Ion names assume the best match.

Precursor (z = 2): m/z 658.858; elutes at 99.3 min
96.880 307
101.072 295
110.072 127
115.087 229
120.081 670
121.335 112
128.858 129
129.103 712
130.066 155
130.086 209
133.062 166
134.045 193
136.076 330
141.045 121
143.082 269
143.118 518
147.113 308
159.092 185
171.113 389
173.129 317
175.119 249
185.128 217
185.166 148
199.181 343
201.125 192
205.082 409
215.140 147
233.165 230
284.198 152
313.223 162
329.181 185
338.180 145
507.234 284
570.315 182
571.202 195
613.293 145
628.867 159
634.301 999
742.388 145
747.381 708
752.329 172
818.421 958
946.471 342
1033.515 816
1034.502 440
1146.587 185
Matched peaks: 101.072 imm(Q) | 143.118 a2 | 171.113 b2 | 175.119 y1 | 284.198 b3 | 329.181 int LSQ | 634.301 y5 | 747.381 y6 | 818.421 y7 | 946.471 y8 | 1033.515 y9 | 1146.587 y10
Candidates, best first: {"GLLSQAIGC[+57.0215]IER": "90%"}
PTMs: carbamidomethylation on C9
Elemental formula: C55H97N17O18S
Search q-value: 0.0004
Organism: Saccharomyces cerevisiae
Neutral mass: 1315.701 Da
Order not shown by the fragments: G1-L2, G8-E11

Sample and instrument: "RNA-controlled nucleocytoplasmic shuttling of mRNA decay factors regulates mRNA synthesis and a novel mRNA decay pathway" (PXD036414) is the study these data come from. Sample source (organism): Saccharomyces cerevisiae. Experimental condition: treatment: anti-FLAG pull-down (bait Xrn1-FLAG); extract: SDS-PAGE in-gel tryptic digest. Peptides were produced with trypsin as the protease. The mass spectrometer used was Q Exactive, with HCD as the fragmentation method.